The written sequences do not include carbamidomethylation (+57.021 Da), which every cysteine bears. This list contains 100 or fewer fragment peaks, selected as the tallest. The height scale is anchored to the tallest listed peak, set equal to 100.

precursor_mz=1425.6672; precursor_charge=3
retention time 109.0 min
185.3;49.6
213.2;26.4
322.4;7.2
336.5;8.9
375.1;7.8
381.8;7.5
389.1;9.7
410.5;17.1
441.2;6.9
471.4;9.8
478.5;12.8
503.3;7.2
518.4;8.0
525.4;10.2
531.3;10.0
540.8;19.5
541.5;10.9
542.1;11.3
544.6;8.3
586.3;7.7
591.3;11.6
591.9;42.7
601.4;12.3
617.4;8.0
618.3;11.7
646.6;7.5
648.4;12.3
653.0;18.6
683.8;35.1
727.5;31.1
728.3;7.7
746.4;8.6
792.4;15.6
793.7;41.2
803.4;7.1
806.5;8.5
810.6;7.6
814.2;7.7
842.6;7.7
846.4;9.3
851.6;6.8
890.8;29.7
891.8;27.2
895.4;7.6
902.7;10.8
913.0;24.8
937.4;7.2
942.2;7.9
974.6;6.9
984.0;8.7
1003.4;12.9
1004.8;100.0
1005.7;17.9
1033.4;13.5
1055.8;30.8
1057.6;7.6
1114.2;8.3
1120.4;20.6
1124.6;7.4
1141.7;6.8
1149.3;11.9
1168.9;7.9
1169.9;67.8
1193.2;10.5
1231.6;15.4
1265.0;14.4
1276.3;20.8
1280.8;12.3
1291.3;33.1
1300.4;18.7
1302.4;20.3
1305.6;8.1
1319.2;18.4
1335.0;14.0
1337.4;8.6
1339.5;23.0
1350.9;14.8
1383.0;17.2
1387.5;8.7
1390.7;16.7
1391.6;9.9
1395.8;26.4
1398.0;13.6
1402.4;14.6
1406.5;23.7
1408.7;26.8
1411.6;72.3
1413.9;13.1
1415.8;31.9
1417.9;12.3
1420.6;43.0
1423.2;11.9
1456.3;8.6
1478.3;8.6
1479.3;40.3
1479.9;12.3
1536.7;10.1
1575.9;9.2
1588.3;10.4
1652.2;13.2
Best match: LVEDLCEIMTDGSLCAMGGLTPMPVMSAITN(+0.98)FPEDFRR
How sure: possible
Also possible: LVEDLCEIMTDGSLCAMGGLTPMPVMSAITNFPEDFRR at M+1 [unlikely]
The extra dalton could be deamidation or an isotope peak.
Annotation (top candidate):
185.3	a2
213.2	b2
478.5	y3
541.5	y8^2+
591.9	y9^2+
648.4	y10^2+
683.8	y11^2+
727.5	y12^2+
842.6	y14^2+
1055.8	y18^2+
1168.9	y21^2+
1411.6	b26^2+
1536.7	y28^2+
1652.2	y30^2+

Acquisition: organism=Methylorubrum extorquens PA1. Protease for the digest: trypsin. Spectra were acquired by HCD fragmentation; the instrument was Orbitrap Fusion. Low-resolution MS/MS; allow 0.5 m/z on fragment masses.